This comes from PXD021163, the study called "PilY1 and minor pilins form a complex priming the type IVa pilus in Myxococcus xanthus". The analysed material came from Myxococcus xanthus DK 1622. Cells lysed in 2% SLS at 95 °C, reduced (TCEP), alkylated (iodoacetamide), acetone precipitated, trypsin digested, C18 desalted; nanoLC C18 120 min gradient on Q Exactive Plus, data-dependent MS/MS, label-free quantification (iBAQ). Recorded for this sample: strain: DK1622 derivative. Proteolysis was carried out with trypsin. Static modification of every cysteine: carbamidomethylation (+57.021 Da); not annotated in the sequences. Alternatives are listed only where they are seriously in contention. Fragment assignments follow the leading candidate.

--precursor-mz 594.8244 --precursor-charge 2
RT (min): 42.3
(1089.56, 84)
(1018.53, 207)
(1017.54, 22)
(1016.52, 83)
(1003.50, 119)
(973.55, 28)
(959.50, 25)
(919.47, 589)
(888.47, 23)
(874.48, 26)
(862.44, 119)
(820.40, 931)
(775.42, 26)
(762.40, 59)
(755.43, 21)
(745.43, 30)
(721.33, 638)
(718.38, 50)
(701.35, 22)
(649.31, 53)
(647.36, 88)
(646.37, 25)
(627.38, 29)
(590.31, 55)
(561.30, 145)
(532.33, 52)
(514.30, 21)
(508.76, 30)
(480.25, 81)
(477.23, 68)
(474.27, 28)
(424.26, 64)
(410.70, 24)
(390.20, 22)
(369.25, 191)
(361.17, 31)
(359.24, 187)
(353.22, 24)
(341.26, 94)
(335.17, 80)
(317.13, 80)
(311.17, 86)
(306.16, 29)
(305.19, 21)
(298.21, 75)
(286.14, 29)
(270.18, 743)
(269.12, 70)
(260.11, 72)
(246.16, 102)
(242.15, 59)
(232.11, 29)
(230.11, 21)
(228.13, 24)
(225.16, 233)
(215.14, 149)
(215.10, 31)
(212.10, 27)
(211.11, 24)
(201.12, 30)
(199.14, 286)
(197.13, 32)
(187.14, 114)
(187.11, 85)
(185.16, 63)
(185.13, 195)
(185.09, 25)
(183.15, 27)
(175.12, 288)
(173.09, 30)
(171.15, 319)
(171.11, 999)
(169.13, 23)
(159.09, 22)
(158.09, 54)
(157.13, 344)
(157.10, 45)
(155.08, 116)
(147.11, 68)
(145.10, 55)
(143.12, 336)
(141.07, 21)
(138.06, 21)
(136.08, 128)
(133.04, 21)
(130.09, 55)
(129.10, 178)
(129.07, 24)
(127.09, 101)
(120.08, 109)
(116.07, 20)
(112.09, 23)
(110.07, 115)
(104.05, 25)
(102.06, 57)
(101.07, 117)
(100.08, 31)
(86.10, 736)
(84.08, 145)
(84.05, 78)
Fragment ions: 86.10 [immonium L/I], 112.09 [immonium R-NH3], 133.04 [immonium C(cam)], 143.12 [a2], 158.09 [y1-NH3], 171.11 [b2], 171.15 [VV-CO internal], 175.12 [y1], 199.14 [VV internal], 232.11 [VC-CO internal], 246.16 [y2], 260.11 [VC internal], 270.18 [b3], 298.21 [VVV internal], 341.26 [a4], 359.24 [y3], 361.17 [y6++], 369.25 [b4], 410.70 [y7++], 474.27 [y4], 561.30 [y5], 721.33 [y6], 820.40 [y7], 919.47 [y8], 1018.53 [y9], 1089.56 [y10]
First choice: VAVVVCSDIAR
Estimated confidence: very strong, 99%
Monoisotopic mass: 1187.6332 Da | Precursor error: +0.8 ppm | Intensity explained: 60% | Bond coverage: 10 of 10 | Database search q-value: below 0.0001 | Taxon: Myxococcus xanthus | Observed mass: 1187.634 Da | Order taken from the database: none
Apparently also in the isolation window: ALDGLQLSGGEK, charge 2, m/z 594.32; its peaks: 147.11 [y1], 185.13 [b2], 477.23 [y5], 590.31 [y6], 888.47 [y9], 1003.50 [y10]